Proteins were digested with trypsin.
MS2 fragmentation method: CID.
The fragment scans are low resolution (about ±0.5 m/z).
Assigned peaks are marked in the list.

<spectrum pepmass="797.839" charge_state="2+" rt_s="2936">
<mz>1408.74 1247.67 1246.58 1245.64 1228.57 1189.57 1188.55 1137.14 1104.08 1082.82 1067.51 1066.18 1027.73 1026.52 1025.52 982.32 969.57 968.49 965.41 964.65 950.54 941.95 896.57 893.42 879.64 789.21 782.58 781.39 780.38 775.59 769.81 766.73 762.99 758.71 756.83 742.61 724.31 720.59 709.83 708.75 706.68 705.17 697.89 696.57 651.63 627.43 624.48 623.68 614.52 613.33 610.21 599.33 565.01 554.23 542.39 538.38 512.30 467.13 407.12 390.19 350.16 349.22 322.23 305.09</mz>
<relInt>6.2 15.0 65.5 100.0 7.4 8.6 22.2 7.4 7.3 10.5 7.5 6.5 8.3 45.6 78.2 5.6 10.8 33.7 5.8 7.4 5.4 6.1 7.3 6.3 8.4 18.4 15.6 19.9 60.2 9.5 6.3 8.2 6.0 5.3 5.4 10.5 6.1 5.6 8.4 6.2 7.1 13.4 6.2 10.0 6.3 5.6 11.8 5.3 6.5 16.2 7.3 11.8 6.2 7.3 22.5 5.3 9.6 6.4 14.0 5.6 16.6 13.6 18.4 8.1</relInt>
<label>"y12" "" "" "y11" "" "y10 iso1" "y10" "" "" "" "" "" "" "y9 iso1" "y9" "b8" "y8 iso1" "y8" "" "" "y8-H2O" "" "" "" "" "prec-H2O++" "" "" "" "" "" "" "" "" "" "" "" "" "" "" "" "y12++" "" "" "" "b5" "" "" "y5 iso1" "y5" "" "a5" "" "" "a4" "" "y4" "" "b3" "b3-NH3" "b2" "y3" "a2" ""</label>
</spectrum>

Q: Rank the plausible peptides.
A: WYGYGPEETYSDK, 99%

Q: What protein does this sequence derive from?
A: Beta-galactosidase (SAMN02745229_02533, A0A1M5ZPK9, Butyrivibrio fibrisolvens), residues 953 to 965.

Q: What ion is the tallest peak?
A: m/z 1245.64 is due to y11, that is, the last 11 residues (GYGPEETYSDK), charge 1+.